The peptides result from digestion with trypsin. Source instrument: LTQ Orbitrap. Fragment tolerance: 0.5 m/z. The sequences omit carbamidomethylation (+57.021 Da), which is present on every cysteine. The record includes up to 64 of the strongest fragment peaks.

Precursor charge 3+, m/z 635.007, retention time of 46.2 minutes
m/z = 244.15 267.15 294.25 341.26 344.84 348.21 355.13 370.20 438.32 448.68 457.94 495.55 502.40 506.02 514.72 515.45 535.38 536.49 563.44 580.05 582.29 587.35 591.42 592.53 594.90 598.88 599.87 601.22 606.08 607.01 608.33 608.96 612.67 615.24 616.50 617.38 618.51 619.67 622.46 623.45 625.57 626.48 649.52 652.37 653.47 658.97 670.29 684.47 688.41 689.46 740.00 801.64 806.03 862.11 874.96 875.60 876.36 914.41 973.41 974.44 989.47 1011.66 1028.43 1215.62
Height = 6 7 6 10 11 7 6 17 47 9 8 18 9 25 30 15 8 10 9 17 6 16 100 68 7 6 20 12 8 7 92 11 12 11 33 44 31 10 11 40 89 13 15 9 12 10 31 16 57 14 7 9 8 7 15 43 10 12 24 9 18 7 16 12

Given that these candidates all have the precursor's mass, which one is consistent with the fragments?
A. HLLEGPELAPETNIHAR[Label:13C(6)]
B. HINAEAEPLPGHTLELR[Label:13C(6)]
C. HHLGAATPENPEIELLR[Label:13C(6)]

C, peptide HHLGAATPENPEIELLR[Label:13C(6)]. Matched ions (b and y): 3 for A, 5 for B and 20 for C.

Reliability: 0.99
Labelled peaks:
y2: 294.25
y4: 536.49
y5: 649.52
y7: 875.60
y7++: 438.32
y8: 989.47
y8++: 495.55
y10: 1215.62
y10++: 608.33
y11++: 658.97
b6: 587.35
b7: 688.41
b7++: 344.84
b9: 914.41
b9++: 457.94
b10: 1028.43
b10++: 514.72
b11++: 563.44
b13++: 684.47
b16++: 862.11
b3-H2O: 370.20
b7-H2O: 670.29
b10-H2O++: 506.02
b14-H2O++: 740.00
b7 iso1: 689.46